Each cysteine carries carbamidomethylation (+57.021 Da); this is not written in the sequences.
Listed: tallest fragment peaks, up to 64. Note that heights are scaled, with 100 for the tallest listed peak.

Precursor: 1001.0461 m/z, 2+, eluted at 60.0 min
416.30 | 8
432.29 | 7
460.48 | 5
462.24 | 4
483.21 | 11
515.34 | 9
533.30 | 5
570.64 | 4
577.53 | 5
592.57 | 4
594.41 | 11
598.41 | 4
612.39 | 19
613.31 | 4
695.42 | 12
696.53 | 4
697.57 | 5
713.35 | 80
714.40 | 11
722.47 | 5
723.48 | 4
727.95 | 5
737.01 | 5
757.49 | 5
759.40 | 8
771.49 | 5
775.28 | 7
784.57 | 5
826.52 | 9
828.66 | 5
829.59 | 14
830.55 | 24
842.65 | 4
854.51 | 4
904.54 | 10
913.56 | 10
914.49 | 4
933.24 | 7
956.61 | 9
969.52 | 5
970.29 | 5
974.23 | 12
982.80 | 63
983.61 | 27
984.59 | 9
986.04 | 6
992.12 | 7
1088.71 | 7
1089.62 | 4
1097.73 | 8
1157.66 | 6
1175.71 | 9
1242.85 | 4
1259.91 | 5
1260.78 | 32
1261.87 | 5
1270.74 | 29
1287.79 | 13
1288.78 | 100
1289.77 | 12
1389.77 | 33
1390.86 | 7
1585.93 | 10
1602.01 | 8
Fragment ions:
416.30  y4
515.34  y5
594.41  b5-H2O
598.41  y6-H2O
612.39  b5
613.31  b5 iso1
695.42  y7-H2O or y13^2+
713.35  y7
714.40  y7 iso1
757.49  b6-H2O
826.52  y8
904.54  b7
913.56  y9
914.49  y9 iso1
984.59  y10
992.12  precursor-H2O^2+
1088.71  b9
1089.62  b9 iso1
1097.73  y11
1157.66  b10-H2O
1175.71  b10
1260.78  a11
1270.74  b11-H2O
1288.78  b11
1289.77  b11 iso1
1389.77  y13
1390.86  y13 iso1
1585.93  b14
1602.01  y15
Possible sequences: {"R[Label:13C(6)15N(4)]PK[Label:13C(6)15N(2)]PDYELASIPTVSSSK[Label:13C(6)15N(2)]": "99%"}
Mods: a heavy SILAC label on R1, a heavy SILAC label on K3 and a heavy SILAC label on K18; Chemical formula: C69[13C]18H143N15[15N]8O29; Precursor mass error: -0.6 ppm; Backbone bonds with an ion: 9 of 17; Protein: Pyruvate carboxylase (pycA, A0A0H3JRU9); Protein positions: 487-504; Species: Staphylococcus aureus; Residues whose order the peaks leave open: R1-K3, P4-D5, Y6-E7, P12-T13, S15-K18

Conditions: The sample originates from Staphylococcus aureus subsp. aureus str. Newman. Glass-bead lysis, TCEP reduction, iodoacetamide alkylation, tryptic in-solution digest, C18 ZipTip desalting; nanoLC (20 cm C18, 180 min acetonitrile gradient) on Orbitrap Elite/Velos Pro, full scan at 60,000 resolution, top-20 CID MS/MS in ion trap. Digestion was done with trypsin. Fragmentation was carried out by CID. The fragment scans are low resolution (about ±0.5 m/z).